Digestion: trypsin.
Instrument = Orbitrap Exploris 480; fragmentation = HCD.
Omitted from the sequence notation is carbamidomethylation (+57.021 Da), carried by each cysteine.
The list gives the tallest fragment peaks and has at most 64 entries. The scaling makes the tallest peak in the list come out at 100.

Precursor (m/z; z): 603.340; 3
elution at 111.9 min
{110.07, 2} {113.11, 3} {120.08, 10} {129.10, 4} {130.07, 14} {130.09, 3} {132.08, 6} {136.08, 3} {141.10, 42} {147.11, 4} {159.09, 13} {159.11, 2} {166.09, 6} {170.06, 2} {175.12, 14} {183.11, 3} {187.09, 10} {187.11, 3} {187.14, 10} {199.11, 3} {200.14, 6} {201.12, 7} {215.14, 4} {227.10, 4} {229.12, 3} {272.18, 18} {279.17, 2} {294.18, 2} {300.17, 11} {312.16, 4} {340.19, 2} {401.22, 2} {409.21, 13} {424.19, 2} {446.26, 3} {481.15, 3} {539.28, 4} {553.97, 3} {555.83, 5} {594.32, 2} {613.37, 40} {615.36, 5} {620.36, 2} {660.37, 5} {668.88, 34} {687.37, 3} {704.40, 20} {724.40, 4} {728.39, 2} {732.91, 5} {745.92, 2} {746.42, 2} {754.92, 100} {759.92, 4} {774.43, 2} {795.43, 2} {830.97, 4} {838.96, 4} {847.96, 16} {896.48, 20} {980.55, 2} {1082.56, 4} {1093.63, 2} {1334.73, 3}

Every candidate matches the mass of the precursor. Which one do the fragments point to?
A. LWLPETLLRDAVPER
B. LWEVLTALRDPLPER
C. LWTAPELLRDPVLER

It is C, LWTAPELLRDPVLER.

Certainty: 99%
Peak identities: Imm-W (159.09) | y1 (175.12) | PE-CO internal (199.11) | PE internal (227.10) | a2 (272.18) | b2 (300.17) | DPV internal (312.16) | PEL internal (340.19) | b3 (401.22) | y9++ (555.83) | y5 (613.37) | y10++ (620.36) | y11-NH3++ (660.37) | y11++ (668.88) | y12++ (704.40) | PELLRD internal (724.40) | y6 (728.39) | y13-H2O++ (745.92) | y13-NH3++ (746.42) | y13++ (754.92) | y14-H2O++ (838.96) | y14++ (847.96) | y8-NH3 (980.55) | y9-NH3 (1093.63)